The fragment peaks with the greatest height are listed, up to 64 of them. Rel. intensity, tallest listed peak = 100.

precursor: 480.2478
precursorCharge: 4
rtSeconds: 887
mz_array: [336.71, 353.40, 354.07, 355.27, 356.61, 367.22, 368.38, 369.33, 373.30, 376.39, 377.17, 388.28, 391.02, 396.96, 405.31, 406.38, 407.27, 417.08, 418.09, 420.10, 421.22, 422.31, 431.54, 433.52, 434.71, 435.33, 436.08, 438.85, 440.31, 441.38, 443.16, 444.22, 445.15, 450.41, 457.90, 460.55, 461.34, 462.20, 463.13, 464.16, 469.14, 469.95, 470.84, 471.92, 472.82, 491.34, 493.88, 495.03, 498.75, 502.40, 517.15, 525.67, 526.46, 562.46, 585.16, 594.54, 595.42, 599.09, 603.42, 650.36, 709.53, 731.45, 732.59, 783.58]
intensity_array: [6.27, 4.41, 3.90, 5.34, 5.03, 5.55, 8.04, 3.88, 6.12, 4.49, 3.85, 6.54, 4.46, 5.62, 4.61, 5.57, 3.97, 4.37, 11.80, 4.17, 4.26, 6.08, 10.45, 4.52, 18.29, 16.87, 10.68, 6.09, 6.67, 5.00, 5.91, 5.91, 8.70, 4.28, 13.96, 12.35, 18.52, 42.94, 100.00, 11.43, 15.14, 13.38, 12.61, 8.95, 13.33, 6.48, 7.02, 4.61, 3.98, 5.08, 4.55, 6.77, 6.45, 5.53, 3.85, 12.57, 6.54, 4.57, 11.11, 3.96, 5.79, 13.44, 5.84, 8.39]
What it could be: {"RPVSYQHLSNSM(+15.99)AQKR": "99%"}
Mass error: -0.9 ppm; Order taken from the database: R1-V3, S9-M12, Q14-R16
Ion assignments:
353.40,b3
431.54,y3
434.71,b7^2+
440.31,b4
469.14,y8^2+
502.40,y4
594.54,y10^2+
603.42,b5
731.45,b6
732.59,b6 isotope
783.58,y13^2+

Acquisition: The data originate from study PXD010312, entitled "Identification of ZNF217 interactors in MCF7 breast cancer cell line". The biological source of the sample is Homo sapiens. enzyme=trypsin. Which instrument and fragmentation? LTQ Orbitrap and CID. Fragment m/z values are accurate only to about 0.5.